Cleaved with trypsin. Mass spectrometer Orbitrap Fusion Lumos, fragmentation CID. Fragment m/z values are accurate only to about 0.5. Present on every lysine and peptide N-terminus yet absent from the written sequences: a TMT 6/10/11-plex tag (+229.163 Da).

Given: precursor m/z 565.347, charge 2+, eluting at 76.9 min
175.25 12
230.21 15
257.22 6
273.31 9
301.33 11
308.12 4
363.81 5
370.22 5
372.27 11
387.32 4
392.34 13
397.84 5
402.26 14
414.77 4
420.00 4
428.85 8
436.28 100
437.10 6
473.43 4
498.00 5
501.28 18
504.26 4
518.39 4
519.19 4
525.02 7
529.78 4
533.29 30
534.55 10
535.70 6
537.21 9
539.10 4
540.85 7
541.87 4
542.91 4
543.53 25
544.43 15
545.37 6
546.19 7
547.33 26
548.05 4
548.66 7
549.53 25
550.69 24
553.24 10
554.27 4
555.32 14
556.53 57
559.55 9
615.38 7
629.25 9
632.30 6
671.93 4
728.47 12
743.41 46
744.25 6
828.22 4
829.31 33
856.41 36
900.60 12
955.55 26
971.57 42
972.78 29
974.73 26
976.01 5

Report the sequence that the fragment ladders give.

The neutral mass of the precursor (m/z 565.347, 2+) is 1128.679 Da.

Reading from the C-terminal end, the y series starts at water plus a proton (19.018):
y1 175.25: +156.23 = R
y3 387.32: +212.07 = a mass that would fit D + P, or L/I + V
y5 629.25: +241.93 = a mass that would fit E + L/I, or N + Q
y6 728.47: +99.22 = V
y7 829.31: +100.84 = T
From the last y ion to the intact peptide (MH+): 300.38 = A with the terminal +229.16

Reading from the N-terminal end, the b series starts at a proton (1.007):
b1 301.33: +300.32 = A with the terminal +229.16
b2 402.26: +100.93 = T
b3 501.28: +99.02 = V
b4 615.38: +114.10 = N
b5 743.41: +128.03 = Q
b6 856.41: +113.00 = L/I
b7 955.55: +99.14 = V
Delta (MH+ - H2O - last b): 156.13 = R

This spectrum was matched to ATVNQLVR, which has a computed mass of 1128.682 Da. The mass differences alone cannot distinguish L from I.

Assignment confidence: almost certain
Ions assigned:
mz,ion
175.25,y_1
387.32,y_3
629.25,y_5
728.47,y_6
829.31,y_7
301.33,b_1
402.26,b_2
501.28,b_3
615.38,b_4
743.41,b_5
856.41,b_6
955.55,b_7
257.22,y_2-NH3
370.22,y_3-NH3
273.31,a_1
473.43,a_3
556.53,parent-H2O++
744.25,b_5 13C